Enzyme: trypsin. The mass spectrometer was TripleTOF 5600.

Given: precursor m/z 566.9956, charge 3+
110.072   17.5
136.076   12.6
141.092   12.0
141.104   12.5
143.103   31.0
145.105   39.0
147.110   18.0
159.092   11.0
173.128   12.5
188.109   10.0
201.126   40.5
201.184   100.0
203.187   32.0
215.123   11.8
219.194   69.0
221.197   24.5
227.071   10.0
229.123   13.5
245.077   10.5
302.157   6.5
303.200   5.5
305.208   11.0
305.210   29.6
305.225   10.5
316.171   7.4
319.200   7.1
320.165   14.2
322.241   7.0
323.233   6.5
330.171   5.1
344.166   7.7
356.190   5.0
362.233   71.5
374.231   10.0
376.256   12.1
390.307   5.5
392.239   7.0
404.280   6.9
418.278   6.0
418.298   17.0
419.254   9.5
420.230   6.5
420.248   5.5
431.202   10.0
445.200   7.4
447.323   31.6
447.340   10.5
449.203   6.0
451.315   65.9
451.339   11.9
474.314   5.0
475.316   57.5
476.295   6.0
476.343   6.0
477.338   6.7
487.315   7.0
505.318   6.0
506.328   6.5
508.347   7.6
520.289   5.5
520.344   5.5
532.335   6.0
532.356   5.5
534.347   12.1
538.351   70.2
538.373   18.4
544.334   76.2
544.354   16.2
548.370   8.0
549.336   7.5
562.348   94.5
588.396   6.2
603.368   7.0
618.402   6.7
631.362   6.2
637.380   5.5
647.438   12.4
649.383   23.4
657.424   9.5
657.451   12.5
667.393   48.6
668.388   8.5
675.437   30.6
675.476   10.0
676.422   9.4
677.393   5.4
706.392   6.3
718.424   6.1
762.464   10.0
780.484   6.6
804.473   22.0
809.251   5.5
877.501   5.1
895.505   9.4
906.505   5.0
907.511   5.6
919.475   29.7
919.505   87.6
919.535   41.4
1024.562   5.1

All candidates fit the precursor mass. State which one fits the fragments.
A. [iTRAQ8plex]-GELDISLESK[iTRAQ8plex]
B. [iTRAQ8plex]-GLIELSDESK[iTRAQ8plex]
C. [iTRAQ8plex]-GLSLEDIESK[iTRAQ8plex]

Answer: C
Ion matches (b and y): 6 for A, 6 for B and 12 for C.

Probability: 99%
Annotation: 173.128 -> internal LS-CO | 201.126 -> internal LS | 245.077 -> internal ED | 305.210 -> intact tag | 362.233 -> b1 | 447.323 -> a2 | 451.315 -> y1 | 475.316 -> b2 | 520.344 -> y2-H2O | 534.347 -> a3 | 538.351 -> y2 | 544.334 -> b3-H2O | 562.348 -> b3 | 647.438 -> a4 | 649.383 -> y3-H2O | 657.424 -> b4-H2O | 667.393 -> y3 | 675.437 -> b4 | 762.464 -> y4-H2O | 780.484 -> y4 | 804.473 -> b5 | 877.501 -> y5-H2O | 895.505 -> y5 | 919.505 -> b6 | 1024.562 -> y6